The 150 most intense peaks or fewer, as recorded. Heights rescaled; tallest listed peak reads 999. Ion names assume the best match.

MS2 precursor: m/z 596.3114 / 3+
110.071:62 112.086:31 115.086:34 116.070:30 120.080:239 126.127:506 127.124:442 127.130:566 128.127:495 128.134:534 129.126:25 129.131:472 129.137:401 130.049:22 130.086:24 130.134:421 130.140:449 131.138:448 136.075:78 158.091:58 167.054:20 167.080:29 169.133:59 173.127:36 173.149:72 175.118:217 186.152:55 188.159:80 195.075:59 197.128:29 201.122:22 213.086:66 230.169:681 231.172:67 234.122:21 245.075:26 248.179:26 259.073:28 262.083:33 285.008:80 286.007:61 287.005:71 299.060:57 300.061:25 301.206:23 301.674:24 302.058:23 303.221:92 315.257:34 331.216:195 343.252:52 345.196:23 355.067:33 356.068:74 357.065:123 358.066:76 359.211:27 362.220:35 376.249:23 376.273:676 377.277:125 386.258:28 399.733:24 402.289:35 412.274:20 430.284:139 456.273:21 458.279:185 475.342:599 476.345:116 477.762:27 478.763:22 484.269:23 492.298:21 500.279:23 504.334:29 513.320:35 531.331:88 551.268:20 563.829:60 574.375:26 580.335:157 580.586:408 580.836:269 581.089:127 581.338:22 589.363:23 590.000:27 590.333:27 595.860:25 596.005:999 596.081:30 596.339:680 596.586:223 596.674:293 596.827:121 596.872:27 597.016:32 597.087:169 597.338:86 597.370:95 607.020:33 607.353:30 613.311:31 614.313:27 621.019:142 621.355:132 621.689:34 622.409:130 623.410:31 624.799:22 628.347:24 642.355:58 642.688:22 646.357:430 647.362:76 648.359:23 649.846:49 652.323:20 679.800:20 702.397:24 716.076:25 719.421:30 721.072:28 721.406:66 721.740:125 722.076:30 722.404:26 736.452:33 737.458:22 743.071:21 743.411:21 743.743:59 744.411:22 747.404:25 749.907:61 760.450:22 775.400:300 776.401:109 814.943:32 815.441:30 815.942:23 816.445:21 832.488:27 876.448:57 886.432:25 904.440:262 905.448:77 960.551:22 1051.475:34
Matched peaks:
376.273,y1
475.342,y2
622.409,y3
736.452,y4
331.216,b1
430.284,b2
531.331,b3
646.357,b4
775.400,b5
904.440,b6
1051.475,b7
719.421,y4-NH3
412.274,b2-H2O
513.320,b3-H2O
628.347,b4-H2O
886.432,b6-H2O
303.221,a1
402.289,a2
747.404,a5
876.448,a6
173.127,internal VT-CO
201.122,internal VT
245.075,internal DE
262.083,internal M(+15.99)N
120.080,F immonium
230.169,intact tag
126.127,tag reporter
127.124,tag reporter
127.130,tag reporter
128.127,tag reporter
128.134,tag reporter
129.126,tag reporter
129.131,tag reporter
129.137,tag reporter
130.134,tag reporter
130.140,tag reporter
131.138,tag reporter
231.172,intact tag 13C
377.277,y1 13C
476.345,y2 13C
623.410,y3 13C
647.362,b4 13C
648.359,b4 13C2
737.458,y4 13C
776.401,b5 13C
905.448,b6 13C
Proposed sequence: (+229.16)-TVTDEEM(+15.99)NFVK(+229.16)
Confidence: high
Mods: a TMT 6/10/11-plex tag on the N-terminus, oxidation on M7 and a TMT 6/10/11-plex tag on K11; Molecular formula: C72[13C]8H129N15[15N]2O26S; Share of listed intensity explained: 56%; Cleavages seen: 10 of 10; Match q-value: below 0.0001; Residues whose order the peaks leave open: none

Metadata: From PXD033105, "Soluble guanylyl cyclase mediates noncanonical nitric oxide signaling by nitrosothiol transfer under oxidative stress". Species listed for the study: Mus musculus and Rattus norvegicus. Digest: trypsin. Mass spectrometer: Q Exactive HF.